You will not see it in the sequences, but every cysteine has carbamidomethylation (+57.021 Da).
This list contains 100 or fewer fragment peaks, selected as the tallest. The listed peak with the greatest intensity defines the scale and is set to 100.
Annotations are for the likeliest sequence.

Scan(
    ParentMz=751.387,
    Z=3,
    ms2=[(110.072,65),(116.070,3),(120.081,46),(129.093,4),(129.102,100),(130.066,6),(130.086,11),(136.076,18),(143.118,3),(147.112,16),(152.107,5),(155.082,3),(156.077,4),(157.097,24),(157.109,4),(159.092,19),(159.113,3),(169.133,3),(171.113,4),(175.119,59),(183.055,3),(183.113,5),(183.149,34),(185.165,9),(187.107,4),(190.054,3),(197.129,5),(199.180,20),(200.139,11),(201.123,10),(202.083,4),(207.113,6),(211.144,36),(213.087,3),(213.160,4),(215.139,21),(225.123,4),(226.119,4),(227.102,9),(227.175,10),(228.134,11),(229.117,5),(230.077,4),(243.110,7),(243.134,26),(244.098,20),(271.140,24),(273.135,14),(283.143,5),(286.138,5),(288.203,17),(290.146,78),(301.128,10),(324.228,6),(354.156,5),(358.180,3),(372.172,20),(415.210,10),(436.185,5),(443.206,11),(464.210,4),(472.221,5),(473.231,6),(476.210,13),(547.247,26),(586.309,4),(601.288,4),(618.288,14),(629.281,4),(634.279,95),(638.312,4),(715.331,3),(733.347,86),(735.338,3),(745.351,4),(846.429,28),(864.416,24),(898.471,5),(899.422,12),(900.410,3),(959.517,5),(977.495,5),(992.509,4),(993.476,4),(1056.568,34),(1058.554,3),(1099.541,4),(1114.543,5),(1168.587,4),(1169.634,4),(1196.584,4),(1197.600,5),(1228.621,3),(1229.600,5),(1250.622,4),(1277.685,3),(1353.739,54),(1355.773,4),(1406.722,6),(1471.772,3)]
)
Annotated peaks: 175.12: y1 +R; 290.15: y2 +D; 476.21: y4 +AD; 547.25: y5 +A; 634.28: y6 +S; 733.35: y7 +V; 846.43: y8 +I; 959.52: y9 +L; 1056.57: y10 +P; 1353.74: y13 +PSL; 898.47: y17²⁺; 157.10: b2 +GV; 271.14: b3 +N; 899.42: b8; 1196.58: b11 +PSL; 1406.72: b13 +PL; 157.11: y1-H2O; 715.33: y7-H2O; 415.21: y8-NH3²⁺; 638.31: b12-H2O²⁺; 129.10: a2; 1168.59: a11; 159.11: VS-CO internal; 183.11: SL-H2O internal; 183.15: LP-CO internal; 185.17: IV-CO internal; 187.11: VS internal; 199.18: LI-CO internal; 201.12: SL internal; 211.14: LP internal; 213.16: IV internal; 227.18: LI internal; 273.14: NW-CO internal; 301.13: NW internal; 324.23: LPL internal; 443.21: ASFH internal; 110.07: immonium H; 120.08: immonium F; 159.09: immonium W
Putative IDs:
#1 GVNWASFHPSLPLIVSAADDR | 0.99
PTMs: none
Molecular formula: C102H154N28O30
Bonds covered: 13 of 20
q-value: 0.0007
Neutral mass: 2251.139 Da

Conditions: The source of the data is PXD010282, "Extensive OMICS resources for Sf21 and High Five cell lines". Species in the dataset: Spodoptera frugiperda and Trichoplusia ni. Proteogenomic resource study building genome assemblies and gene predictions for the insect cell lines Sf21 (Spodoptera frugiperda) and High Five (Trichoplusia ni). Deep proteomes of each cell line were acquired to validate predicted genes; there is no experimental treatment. Experimental condition: strain: Sf21; material: cells; extract: tryptic peptides, high pH reversed-phase prefractionated; method: MaxQuant Andromeda peak list, HCD FTMS. Digest: trypsin. The peak lists were processed by MaxQuant, which moves fragments of known charge to their 1+ m/z.